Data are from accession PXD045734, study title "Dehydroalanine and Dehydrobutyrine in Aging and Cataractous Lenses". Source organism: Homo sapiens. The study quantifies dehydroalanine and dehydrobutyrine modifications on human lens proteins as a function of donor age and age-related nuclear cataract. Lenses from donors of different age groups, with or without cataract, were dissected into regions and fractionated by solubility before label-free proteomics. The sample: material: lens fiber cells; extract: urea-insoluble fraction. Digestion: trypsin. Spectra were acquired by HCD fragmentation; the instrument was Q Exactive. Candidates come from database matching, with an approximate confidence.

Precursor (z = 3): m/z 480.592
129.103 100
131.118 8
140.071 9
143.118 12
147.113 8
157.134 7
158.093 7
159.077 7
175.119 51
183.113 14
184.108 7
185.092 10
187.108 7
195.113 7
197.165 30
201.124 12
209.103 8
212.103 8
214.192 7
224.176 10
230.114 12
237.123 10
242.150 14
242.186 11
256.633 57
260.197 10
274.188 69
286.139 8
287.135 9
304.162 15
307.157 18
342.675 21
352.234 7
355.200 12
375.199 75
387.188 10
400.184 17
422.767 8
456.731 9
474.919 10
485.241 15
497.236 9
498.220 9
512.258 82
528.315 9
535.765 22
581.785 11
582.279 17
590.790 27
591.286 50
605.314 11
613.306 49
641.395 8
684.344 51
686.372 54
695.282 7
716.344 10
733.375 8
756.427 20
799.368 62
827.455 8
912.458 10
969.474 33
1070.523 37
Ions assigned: {"y4": 512.258, "y3": 375.199, "y7": 799.368, "y4^2": 256.633, "y1": 175.119, "y6": 684.344, "y11-17^2": 591.286, "y5": 613.306, "y10": 1070.523, "y9": 969.474, "y11-18^2": 590.790, "y10^2": 535.765, "y6^2": 342.675, "b7": 756.427, "y5^2": 307.157, "y7^2": 400.184, "y2": 304.162, "y9^2": 485.241, "internal-IQ": 242.150, "internal-QT": 230.114, "b2": 242.186, "precursor-17^3": 474.919, "y8": 912.458, "internal-TGLD": 387.188, "b2-18": 224.176, "y2-17": 287.135, "y8^2": 456.731, "b5": 528.315, "b6": 641.395, "internal-HA": 209.103, "internal-QT-18": 212.103, "internal-GLD": 286.139, "b8": 827.455, "a2": 214.192, "internal-TG": 159.077, "b3-18": 352.234, "y1-17": 158.093}
Call: KIQTGLDATHAER [99%]
Monoisotopic mass: 1438.7528 Da
Matched intensity: 65%
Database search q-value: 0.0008
Protein match: Alpha-crystallin A chain (CRYAA, P02489)
Location: 145-157
Measured neutral mass: 1438.754 Da
Termini: one end was not made by the enzyme